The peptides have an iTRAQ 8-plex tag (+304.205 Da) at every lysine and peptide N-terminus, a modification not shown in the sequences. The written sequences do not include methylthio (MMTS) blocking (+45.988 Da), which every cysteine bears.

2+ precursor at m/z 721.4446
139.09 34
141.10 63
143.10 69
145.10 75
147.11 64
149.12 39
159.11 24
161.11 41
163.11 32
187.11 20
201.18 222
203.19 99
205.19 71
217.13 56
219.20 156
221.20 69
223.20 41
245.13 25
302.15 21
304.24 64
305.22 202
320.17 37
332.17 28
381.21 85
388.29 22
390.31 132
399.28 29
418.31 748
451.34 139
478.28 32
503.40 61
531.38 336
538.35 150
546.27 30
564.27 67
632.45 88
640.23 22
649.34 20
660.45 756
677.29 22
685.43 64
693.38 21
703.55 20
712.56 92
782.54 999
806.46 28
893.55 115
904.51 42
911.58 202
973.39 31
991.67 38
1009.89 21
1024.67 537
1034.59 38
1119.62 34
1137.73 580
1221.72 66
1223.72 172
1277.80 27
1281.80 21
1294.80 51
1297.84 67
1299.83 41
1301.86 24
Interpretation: LLEPFSK
Probability: 55%
Other possibilities: ILEPFSK [40%]
Leucine and isoleucine cannot be told apart here.
Measured neutral mass: 1440.875 Da
Assignments (best match): 782.54 is y4; 660.45 is b3; 418.31 is b1; 1024.67 is y6; 531.38 is b2; 911.58 is y5; 538.35 is y2; 451.34 is y1; 390.31 is a1; 893.55 is y5-H2O; 712.56 is prec-H2O++; 632.45 is a3; 685.43 is y3; 503.40 is a2; 904.51 is b5; 991.67 is b6

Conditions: The biological source of the sample is Vitis vinifera. The sample: strain: 41B embryogenic cell line; material: nuclei of embryogenic suspension cells; medium: half-strength MS medium with glycerol, maltose and naphthoxyacetic acid; extract: NaCl fraction (nucleosolic proteins); itraq mix: wild type (4 channels) and VvMSA-RNAi (4 channels). Proteins were subjected to digestion with trypsin. Source instrument: LTQ Orbitrap Velos. Expect fragment mass errors of up to 0.5 m/z.